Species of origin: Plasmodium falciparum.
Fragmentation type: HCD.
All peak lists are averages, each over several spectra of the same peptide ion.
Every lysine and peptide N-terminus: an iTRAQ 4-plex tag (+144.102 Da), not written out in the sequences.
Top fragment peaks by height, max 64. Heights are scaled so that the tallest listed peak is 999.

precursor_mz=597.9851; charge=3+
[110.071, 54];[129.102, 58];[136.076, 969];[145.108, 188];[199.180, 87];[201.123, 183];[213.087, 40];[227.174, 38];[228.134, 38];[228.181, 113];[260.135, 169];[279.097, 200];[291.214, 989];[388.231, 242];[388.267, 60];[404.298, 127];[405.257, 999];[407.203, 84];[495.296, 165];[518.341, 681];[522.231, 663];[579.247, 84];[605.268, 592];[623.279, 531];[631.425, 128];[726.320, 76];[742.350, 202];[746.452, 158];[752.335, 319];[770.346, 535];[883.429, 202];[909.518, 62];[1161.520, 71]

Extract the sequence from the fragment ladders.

For precursor m/z 597.9851 and charge 3+: neutral mass 1790.933 Da.

Reading from the C-terminal end, the y series starts at water plus a proton (19.018):
y1 291.214: +272.196 = K(+144.10)
y2 405.257: +114.043 = N
y3 518.341: +113.084 = L/I
y4 631.425: +113.084 = L/I
y5 746.452: +115.027 = D
y6 909.518: +163.066 = Y
MH+ minus the last y ion: 882.42 = a stretch that the mass alone does not identify

With a proton (1.007) as the starting point, the b ladder from the N-terminus reads:
b1 260.135: +259.128 = D with the terminal +144.10
b2 407.203: +147.068 = F
b3 522.231: +115.028 = D
b4 623.279: +101.048 = T
b5 770.346: +147.067 = F
b6 883.429: +113.083 = L/I
b8 1161.520: +278.091 = perhaps D + Y, or F + M, or M + M(+15.99) (order unknown)

The spectrum matches DFDTFIYDIINK, whose calculated mass is 1790.933 Da. The ladders do not distinguish L from I.

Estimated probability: 99%
Fragment assignments: 136.076 imm. Y; 145.108 tag ion; 199.180 internal II-28; 227.174 internal II; 228.134 internal IN; 260.135 b1; 279.097 internal YD; 291.214 y1; 388.231 y2-17; 405.257 y2; 407.203 b2; 518.341 y3; 522.231 b3; 605.268 b4-18; 623.279 b4; 631.425 y4; 742.350 a5; 746.452 y5; 752.335 b5-18; 770.346 b5; 883.429 b6; 909.518 y6; 1161.520 b8